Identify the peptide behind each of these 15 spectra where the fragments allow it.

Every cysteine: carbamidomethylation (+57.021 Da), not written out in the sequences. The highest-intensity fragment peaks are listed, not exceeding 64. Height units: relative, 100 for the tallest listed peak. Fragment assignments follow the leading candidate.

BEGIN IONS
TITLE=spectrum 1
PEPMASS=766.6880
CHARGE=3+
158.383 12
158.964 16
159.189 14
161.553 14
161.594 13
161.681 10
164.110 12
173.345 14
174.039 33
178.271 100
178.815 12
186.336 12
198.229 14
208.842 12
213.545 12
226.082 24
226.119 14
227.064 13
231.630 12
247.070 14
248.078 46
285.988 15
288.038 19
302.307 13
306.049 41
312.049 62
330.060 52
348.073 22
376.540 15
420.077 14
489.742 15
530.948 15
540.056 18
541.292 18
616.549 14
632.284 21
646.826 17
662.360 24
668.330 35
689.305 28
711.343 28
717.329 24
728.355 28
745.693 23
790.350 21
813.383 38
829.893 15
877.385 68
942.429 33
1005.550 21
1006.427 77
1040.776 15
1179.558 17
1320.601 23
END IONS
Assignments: no ion series assigned
Leading candidate: unassigned

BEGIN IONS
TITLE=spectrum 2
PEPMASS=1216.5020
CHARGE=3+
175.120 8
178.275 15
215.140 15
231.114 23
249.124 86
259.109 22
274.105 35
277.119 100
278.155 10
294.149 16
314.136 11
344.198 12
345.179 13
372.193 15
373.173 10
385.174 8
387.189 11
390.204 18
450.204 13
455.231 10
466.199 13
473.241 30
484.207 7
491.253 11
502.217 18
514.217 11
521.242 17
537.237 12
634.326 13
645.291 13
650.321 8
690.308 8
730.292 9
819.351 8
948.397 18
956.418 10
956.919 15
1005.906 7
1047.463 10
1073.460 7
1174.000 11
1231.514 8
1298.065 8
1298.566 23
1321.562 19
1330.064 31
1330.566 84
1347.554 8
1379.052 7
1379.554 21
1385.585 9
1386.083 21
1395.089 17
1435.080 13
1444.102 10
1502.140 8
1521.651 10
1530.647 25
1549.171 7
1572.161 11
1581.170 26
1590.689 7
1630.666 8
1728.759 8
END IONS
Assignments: no ion series assigned
Leading candidate: unknown

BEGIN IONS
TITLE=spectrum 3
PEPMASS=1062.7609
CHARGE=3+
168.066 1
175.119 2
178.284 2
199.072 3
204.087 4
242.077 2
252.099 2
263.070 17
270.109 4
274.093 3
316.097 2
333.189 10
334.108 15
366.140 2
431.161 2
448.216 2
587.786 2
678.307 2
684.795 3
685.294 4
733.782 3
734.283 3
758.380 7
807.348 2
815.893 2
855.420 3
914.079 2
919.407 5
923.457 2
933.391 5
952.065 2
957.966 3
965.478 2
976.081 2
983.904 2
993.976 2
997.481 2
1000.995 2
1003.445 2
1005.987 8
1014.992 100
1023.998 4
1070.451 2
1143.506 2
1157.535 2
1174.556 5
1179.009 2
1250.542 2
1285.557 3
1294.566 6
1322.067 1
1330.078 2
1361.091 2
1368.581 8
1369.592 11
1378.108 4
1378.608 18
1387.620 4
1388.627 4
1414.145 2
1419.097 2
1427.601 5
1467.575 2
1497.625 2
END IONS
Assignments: no ion series assigned
Leading candidate: no confident match

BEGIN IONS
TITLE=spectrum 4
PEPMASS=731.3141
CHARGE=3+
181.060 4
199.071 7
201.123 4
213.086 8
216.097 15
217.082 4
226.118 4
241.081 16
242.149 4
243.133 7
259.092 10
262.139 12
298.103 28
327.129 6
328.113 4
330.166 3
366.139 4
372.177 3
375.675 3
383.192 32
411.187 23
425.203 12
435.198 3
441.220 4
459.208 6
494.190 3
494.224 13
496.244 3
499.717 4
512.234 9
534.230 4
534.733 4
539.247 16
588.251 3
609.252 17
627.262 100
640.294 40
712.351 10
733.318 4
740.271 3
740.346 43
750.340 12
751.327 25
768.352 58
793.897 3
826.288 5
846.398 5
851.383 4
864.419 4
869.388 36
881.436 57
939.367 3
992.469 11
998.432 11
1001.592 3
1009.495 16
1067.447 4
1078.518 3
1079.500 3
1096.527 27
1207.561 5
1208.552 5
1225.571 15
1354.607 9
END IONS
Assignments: 262.139: y2, 425.203: y3, 539.247: y4, 640.294: y5, 768.352: y6, 881.436: y7, 441.220: y7 2+, 1009.495: y8, 1096.527: y9, 1225.571: y10, 1354.607: y11, 750.340: y6-H2O, 751.327: y6-NH3, 375.675: y6-H2O 2+, 992.469: y8-NH3, 496.244: y8-H2O 2+, 1078.518: y9-H2O, 1079.500: y9-NH3, 1207.561: y10-H2O, 1208.552: y10-NH3, 241.081: b2-H3PO4, 298.103: b3-H3PO4, 411.187: b4-H3PO4, 512.234: b5-H3PO4, 627.262: b6-H3PO4, 740.346: b7-H3PO4, 869.388: b8-H3PO4, 998.432: b9-H3PO4, 199.071: internal TD-H2O, 216.097: internal SQ, 217.082: internal TD, 242.149: internal QI, 243.133: internal IE, 259.092: internal EE, 330.166: internal ITD, 372.177: internal IEE, 459.208: internal TDIE, 494.190: internal TNYD
Leading candidate: [+42.0106]-S[+79.9663]EGITDIEESQIQTNYDK
P(correct): 98%
Formula: C88H139N22O41P
Monoisotopic mass: 2190.9206 Da

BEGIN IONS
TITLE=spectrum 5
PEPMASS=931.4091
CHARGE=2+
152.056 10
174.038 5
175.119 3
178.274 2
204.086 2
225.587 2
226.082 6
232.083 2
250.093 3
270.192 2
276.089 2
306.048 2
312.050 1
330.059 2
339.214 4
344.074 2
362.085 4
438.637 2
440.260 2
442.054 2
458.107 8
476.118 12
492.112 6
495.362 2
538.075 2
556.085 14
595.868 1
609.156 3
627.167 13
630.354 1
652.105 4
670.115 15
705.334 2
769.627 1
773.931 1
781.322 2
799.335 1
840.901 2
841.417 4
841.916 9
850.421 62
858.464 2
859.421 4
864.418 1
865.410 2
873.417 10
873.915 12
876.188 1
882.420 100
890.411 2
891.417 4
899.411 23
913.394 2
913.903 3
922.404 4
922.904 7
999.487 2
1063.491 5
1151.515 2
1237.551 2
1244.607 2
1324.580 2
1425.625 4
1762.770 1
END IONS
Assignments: no ion series assigned
Leading candidate: not identified

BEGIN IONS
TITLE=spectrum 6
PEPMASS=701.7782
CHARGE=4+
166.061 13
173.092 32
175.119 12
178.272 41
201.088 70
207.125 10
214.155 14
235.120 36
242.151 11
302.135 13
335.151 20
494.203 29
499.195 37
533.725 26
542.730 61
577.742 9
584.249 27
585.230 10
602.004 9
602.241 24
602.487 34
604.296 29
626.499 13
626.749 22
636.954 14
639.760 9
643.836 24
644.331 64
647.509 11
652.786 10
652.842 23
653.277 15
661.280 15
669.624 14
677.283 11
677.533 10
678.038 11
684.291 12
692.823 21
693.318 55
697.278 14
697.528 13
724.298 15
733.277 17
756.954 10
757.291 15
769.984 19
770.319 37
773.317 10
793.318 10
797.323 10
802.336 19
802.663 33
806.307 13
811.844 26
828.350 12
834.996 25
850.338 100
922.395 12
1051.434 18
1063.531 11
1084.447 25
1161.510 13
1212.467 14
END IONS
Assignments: 175.119: y1, 335.151: y2, 850.338: y7, 494.203: y8 2+, 1084.447: y9, 542.730: y9 2+, 733.277: y12 2+, 797.323: y13 2+, 585.230: y14 3+, 756.954: y19 3+, 834.996: y21 3+, 626.499: y21 4+, 201.088: b2, 302.135: b3, 922.395: b9, 1051.434: b10, 770.319: b14 2+, 533.725: y9-H2O 2+, 584.249: y10-H3PO4 2+, 684.291: y12-H3PO4 2+, 828.350: y14-H3PO4 2+, 661.280: b12-H2O 2+, 811.844: b15-H3PO4 2+, 173.092: a2, 677.283: p-H3PO4 4+, 697.278: p-H2O 4+, 697.528: p-NH3 4+, 207.125: internal PH-CO, 235.120: internal PH, 626.749: y21 4+ isotope, 677.533: p-H3PO4 4+ isotope, 757.291: y19 3+ isotope
Leading candidate: AETPHGAEEECKAET[+79.9663]PHGAEEECR
P(correct): 99%
Formula: C108H167N34O48PS2
Monoisotopic mass: 2803.0851 Da

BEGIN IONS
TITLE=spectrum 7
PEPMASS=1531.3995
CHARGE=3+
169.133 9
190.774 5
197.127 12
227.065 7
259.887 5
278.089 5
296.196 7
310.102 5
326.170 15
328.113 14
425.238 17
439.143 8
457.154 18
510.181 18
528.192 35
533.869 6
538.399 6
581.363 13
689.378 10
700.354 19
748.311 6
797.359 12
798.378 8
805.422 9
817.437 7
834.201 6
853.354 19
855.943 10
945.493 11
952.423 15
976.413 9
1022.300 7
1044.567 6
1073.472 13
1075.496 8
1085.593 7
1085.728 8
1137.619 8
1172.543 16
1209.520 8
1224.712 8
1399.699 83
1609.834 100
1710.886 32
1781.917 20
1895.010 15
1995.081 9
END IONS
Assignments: no ion series assigned
Leading candidate: no peptide assigned

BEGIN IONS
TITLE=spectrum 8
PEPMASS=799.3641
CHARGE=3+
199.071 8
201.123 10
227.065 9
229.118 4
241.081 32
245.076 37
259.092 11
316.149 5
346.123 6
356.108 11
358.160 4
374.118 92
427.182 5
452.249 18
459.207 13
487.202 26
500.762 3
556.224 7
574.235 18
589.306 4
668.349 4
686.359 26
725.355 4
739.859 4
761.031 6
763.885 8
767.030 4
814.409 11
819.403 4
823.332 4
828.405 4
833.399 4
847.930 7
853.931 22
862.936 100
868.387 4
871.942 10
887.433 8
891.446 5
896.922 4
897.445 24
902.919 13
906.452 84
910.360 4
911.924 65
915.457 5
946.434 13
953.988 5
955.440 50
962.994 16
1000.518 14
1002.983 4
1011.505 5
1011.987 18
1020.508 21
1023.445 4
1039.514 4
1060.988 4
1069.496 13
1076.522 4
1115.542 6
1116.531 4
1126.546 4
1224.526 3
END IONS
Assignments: 452.249: y4, 589.306: y5, 686.359: y6, 887.433: y8, 1000.518: y9, 500.762: y9 2+, 1115.542: y10, 911.924: y16 2+, 955.440: y17 2+, 1011.987: y18 2+, 1069.496: y19 2+, 259.092: b2, 374.118: b3, 487.202: b4, 574.235: b5, 668.349: y6-H2O, 763.885: y14-H3PO4 2+, 814.409: y15-H3PO4 2+, 862.936: y16-H3PO4 2+, 902.919: y16-H2O 2+, 906.452: y17-H3PO4 2+, 946.434: y17-H2O 2+, 962.994: y18-H3PO4 2+, 1002.983: y18-H2O 2+, 1020.508: y19-H3PO4 2+, 1060.988: y19-NH3 2+, 241.081: b2-H2O, 356.108: b3-H2O, 556.224: b5-H2O, 346.123: a3, 459.207: a4, 201.123: internal LS, 227.065: internal ED-H2O, 229.118: internal DL, 245.076: internal ED, 316.149: internal DLS, 358.160: internal EDL, 1116.531: y10 isotope
Leading candidate: [+42.0106]-SEDLSPTSS[+79.9663]RVDLSNPHGFTK
P(correct): 50%
Other candidates: [+42.0106]-SEDLSPTS[+79.9663]SRVDLSNPHGFTK, probability 45%
These differ only in where the modification sits.

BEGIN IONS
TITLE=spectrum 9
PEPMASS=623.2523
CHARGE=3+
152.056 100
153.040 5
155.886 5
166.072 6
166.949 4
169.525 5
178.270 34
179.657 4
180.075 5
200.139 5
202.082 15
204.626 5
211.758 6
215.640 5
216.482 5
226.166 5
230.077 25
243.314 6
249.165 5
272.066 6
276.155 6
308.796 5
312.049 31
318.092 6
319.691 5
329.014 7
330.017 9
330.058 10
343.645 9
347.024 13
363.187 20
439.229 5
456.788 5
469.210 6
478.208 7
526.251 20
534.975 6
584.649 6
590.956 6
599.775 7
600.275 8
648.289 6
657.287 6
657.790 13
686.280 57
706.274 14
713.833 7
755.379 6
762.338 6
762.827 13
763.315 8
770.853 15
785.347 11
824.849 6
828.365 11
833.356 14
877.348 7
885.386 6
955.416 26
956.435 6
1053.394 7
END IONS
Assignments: 276.155: y2, 363.187: y3, 526.251: y4, 686.280: y5, 343.645: y5 2+, 785.347: y6, 1053.394: y8, 706.274: y11 2+, 877.348: y14 2+, 230.077: b2, 955.416: y8-H3PO4, 478.208: y8-H3PO4 2+, 599.775: y10-H3PO4 2+, 657.287: y11-H3PO4 2+, 713.833: y12-H3PO4 2+, 770.853: y13-H3PO4 2+, 828.365: y14-H3PO4 2+, 202.082: a2, 600.275: y10-H3PO4 2+ isotope, 956.435: y8-H3PO4 isotope
Leading candidate: NDNLDDKS[+79.9663]TVCYSEK
P(correct): 75%
Other candidates: NDNLDDKST[+79.9663]VCYSEK, probability 25%
These differ only in where the modification sits.

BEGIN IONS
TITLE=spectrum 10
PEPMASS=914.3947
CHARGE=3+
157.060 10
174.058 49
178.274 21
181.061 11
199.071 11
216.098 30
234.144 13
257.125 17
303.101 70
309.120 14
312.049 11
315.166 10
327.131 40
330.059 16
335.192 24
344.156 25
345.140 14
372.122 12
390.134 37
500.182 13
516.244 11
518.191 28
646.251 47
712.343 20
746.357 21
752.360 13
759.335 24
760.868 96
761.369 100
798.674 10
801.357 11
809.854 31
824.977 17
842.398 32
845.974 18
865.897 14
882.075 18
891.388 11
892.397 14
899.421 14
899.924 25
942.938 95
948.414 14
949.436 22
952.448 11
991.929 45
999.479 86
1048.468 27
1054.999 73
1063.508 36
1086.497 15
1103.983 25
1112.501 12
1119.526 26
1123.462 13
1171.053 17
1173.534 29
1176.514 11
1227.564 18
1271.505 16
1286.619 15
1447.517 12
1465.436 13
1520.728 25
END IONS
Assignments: 234.144: y2, 335.192: y3, 752.360: y7, 1271.505: y12, 809.854: y15 2+, 891.388: y16 2+, 948.414: y17 2+, 991.929: y18 2+, 1048.468: y19 2+, 1112.501: y20 2+, 1176.514: y21 2+, 174.058: b1, 303.101: b2, 390.134: b3, 518.191: b4, 646.251: b5, 759.335: b6, 1123.462: b9, 949.436: y10-H3PO4, 1086.497: y11-H3PO4, 1173.534: y12-H3PO4, 1286.619: y13-H3PO4, 712.343: y14-H3PO4 2+, 1520.728: y15-H3PO4, 760.868: y15-H3PO4 2+, 842.398: y16-H3PO4 2+, 899.421: y17-H3PO4 2+, 942.938: y18-H3PO4 2+, 999.479: y19-H3PO4 2+, 1063.508: y20-H3PO4 2+, 1103.983: y20-NH3 2+, 1171.053: y22-H3PO4 2+, 372.122: b3-H2O, 500.182: b4-H2O, 216.098: internal SQ, 257.125: internal QQ, 315.166: internal LSN, 327.131: internal ESQ-H2O, 344.156: internal SQQ, 345.140: internal ESQ, 761.369: y15-H3PO4 2+ isotope, 899.924: y17-H3PO4 2+ isotope
Leading candidate: [+42.0106]-MESQQLSNYPHISHGS[+79.9663]ACASVTSK
P(correct): 95%
Other candidates: [+42.0106]-MESQQLSNYPHISHGSACAS[+79.9663]VTSK, probability 5%
These differ only in where the modification sits.
Formula: C110H174N33O43PS2
Monoisotopic mass: 2740.1622 Da

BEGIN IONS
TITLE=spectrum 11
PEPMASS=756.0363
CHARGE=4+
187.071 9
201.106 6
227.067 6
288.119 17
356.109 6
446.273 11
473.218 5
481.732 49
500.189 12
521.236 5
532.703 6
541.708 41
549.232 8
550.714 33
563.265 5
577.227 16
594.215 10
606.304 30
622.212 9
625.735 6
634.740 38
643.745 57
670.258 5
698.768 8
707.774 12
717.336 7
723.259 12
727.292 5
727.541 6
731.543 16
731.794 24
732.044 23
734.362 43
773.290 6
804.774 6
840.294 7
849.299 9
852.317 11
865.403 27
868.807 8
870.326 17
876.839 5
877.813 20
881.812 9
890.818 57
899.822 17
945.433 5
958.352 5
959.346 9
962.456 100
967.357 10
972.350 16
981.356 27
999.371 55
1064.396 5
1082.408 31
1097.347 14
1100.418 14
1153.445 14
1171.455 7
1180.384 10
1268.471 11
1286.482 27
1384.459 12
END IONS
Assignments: no ion series assigned
Leading candidate: unassigned

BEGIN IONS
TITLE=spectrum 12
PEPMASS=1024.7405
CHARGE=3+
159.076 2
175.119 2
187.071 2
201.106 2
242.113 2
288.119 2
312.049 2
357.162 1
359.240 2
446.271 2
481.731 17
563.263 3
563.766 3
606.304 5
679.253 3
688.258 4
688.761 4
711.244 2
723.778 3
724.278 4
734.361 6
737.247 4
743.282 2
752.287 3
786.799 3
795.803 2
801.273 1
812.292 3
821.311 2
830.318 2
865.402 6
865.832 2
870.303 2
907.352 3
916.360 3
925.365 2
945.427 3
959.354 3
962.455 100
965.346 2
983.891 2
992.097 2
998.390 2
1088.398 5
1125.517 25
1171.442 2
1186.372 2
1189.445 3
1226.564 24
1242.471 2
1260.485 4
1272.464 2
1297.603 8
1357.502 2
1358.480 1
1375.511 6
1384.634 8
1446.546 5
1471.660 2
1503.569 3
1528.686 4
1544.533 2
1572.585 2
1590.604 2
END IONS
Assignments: 175.119: y1, 359.240: y3, 446.271: y4, 606.304: y5, 734.361: y6, 865.402: y7, 962.455: y8, 481.731: y8 2+, 1125.517: y9, 563.263: y9 2+, 1226.564: y10, 1297.603: y11, 1384.634: y12, 1471.660: y13, 1528.686: y14, 1186.372: b9, 737.247: b12 2+, 1544.533: b13, 801.273: b14 2+, 1357.502: b24 2+, 945.427: y8-NH3, 711.244: b6-H3PO4, 812.292: b7-H3PO4, 959.354: b8-H3PO4, 1088.398: b9-H3PO4, 1189.445: b10-H3PO4, 1260.485: b11-H3PO4, 1375.511: b12-H3PO4, 688.258: b12-H3PO4 2+, 1446.546: b13-H3PO4, 723.778: b13-H3PO4 2+, 1503.569: b14-H3PO4, 752.287: b14-H3PO4 2+, 1590.604: b15-H3PO4, 795.803: b15-H3PO4 2+, 925.365: b18-H3PO4 2+, 965.346: b18-H2O 2+, 159.076: internal SA, 187.071: internal AD, 288.119: internal TAD, 357.162: internal PMQ, 563.766: y9 2+ isotope, 688.761: b12-H3PO4 2+ isotope, 724.278: b13-H3PO4 2+ isotope
Leading candidate: MS[+79.9663]DEEHTFETADAGSSATYPMQCSALR
P(correct): 80%
Other candidates: MSDEEHT[+79.9663]FETADAGSSATYPMQCSALR, probability 15%
These differ only in where the modification sits.

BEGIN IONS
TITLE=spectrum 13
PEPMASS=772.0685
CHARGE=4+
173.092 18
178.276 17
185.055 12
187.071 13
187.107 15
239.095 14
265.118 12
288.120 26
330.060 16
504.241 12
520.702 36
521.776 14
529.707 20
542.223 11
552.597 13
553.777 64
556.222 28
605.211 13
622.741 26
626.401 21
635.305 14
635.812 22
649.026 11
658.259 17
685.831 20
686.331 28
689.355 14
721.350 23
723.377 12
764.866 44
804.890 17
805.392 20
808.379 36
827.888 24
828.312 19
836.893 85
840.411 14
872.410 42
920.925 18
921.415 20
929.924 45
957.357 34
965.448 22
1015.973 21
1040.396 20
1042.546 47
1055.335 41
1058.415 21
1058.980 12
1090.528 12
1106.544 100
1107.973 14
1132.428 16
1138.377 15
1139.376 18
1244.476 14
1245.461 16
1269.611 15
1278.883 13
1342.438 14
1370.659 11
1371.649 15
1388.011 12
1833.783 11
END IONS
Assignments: 1106.544: y9, 553.777: y9 2+, 1269.611: y10, 635.305: y10 2+, 1370.659: y11, 685.831: y11 2+, 721.350: y12 2+, 764.866: y13 2+, 808.379: y14 2+, 836.893: y15 2+, 872.410: y16 2+, 929.924: y17 2+, 965.448: y18 2+, 1015.973: y19 2+, 1055.335: b8, 1342.438: b11, 1042.546: y9-CH4SO, 521.776: y9-CH4SO 2+, 689.355: y12-CH4SO 2+, 804.890: y15-CH4SO 2+, 827.888: y15-H2O 2+, 840.411: y16-CH4SO 2+, 920.925: y17-H2O 2+, 921.415: y17-NH3 2+, 185.055: b2-H3PO4, 828.312: b7-H3PO4, 957.357: b8-H3PO4, 1058.415: b9-H3PO4, 1138.377: b9-H2O, 529.707: b9-H3PO4 2+, 605.211: b10-H2O 2+, 1244.476: b11-H3PO4, 622.741: b11-H3PO4 2+, 658.259: b12-H3PO4 2+, 173.092: internal TA, 187.071: internal AD, 265.118: internal TY, 288.120: internal TAD, 635.812: y10 2+ isotope, 686.331: y11 2+ isotope, 805.392: y15-CH4SO 2+ isotope, 1139.376: b9-H2O isotope, 1245.461: b11-H3PO4 isotope, 1371.649: y11 isotope
Leading candidate: S[+79.9663]DEEHTFETADAGSSATYPM[+15.9949]QCSALRK
P(correct): 90%
Other candidates: SDEEHT[+79.9663]FETADAGSSATYPM[+15.9949]QCSALRK, probability 5%
These differ only in where the modification sits.
Formula: C123H190N35O52PS2
Monoisotopic mass: 3084.2478 Da

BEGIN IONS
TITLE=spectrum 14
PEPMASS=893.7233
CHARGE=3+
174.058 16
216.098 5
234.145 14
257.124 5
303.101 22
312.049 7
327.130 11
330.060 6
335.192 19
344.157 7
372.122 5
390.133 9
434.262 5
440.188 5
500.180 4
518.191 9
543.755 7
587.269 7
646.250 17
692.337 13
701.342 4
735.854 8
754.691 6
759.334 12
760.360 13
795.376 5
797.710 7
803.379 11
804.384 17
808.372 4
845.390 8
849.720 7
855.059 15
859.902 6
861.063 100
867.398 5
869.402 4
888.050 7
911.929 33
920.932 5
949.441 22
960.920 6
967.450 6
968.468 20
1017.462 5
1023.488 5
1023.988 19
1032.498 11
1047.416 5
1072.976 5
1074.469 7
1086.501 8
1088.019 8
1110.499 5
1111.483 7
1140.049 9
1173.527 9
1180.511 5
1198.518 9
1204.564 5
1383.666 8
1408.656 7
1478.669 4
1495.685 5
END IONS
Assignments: 234.145: y2, 335.192: y3, 434.262: y4, 1047.416: y10, 960.920: y18 2+, 1017.462: y19 2+, 174.058: b1, 303.101: b2, 390.133: b3, 518.191: b4, 646.250: b5, 759.334: b6, 1111.483: b9, 1198.518: b10, 1408.656: b12, 1495.685: b13, 845.390: b15 2+, 949.441: y10-H3PO4, 1086.501: y11-H3PO4, 543.755: y11-H3PO4 2+, 1173.527: y12-H3PO4, 587.269: y12-H3PO4 2+, 1383.666: y14-H3PO4, 692.337: y14-H3PO4 2+, 735.854: y15-H3PO4 2+, 804.384: y16-H3PO4 2+, 911.929: y18-H3PO4 2+, 968.468: y19-H3PO4 2+, 1032.498: y20-H3PO4 2+, 1072.976: y20-NH3 2+, 1140.049: y22-H3PO4 2+, 1204.564: y23-H3PO4 2+, 372.122: b3-H2O, 500.180: b4-H2O, 1180.511: b10-H2O, 1478.669: b13-NH3, 1074.469: b20-H3PO4 2+, 861.063: p-H3PO4 3+, 888.050: p-NH3 3+, 216.098: internal SQ, 257.124: internal QQ, 344.157: internal SQQ, 440.188: internal SQHS
Leading candidate: [+42.0106]-MESQQLSQHSPISHGSACAS[+79.9663]VTSK
P(correct): 55%
Other candidates: [+42.0106]-MESQQLSQHSPISHGS[+79.9663]ACASVTSK, probability 45%
These differ only in where the modification sits.

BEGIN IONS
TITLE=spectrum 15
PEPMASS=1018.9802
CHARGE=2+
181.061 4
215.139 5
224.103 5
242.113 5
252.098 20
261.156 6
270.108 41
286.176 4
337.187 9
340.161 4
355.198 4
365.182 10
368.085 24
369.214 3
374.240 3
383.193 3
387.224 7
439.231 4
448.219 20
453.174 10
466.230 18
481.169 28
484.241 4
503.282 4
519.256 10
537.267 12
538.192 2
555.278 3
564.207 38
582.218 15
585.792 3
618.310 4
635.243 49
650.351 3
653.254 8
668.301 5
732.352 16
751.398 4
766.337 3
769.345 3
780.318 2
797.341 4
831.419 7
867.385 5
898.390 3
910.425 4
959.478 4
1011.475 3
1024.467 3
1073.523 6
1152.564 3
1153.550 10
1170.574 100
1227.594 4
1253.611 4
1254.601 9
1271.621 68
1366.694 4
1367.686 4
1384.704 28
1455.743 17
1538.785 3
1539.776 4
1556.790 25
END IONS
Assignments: 261.156: y2, 374.240: y3, 503.282: y4, 618.310: y5, 732.352: y6, 831.419: y7, 959.478: y8, 1073.523: y9, 537.267: y9 2+, 1170.574: y10, 585.792: y10 2+, 1271.621: y11, 1384.704: y12, 1455.743: y13, 1556.790: y14, 368.085: b3, 481.169: b4, 582.218: b5, 653.254: b6, 766.337: b7, 867.385: b8, 1152.564: y10-H2O, 1153.550: y10-NH3, 1253.611: y11-H2O, 1254.601: y11-NH3, 1366.694: y12-H2O, 1367.686: y12-NH3, 1538.785: y14-H2O, 1539.776: y14-NH3, 270.108: b3-H3PO4, 383.193: b4-H3PO4, 484.241: b5-H3PO4, 564.207: b5-H2O, 555.278: b6-H3PO4, 635.243: b6-H2O, 453.174: a4, 215.139: internal IT, 286.176: internal AIT, 340.161: internal PNQ, 387.224: internal TALT, 439.231: internal PNQV, 668.301: internal PNQVND
Leading candidate: [+42.0106]-SS[+79.9663]AITALTPNQVNDELNK
P(correct): 95%
Formula: C82H138N23O35P
Monoisotopic mass: 2035.9463 Da

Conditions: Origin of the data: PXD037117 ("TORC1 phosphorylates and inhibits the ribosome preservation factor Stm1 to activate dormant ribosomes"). Organisms in this study: Saccharomyces cerevisiae and Homo sapiens. Which instrument? Orbitrap Fusion Lumos.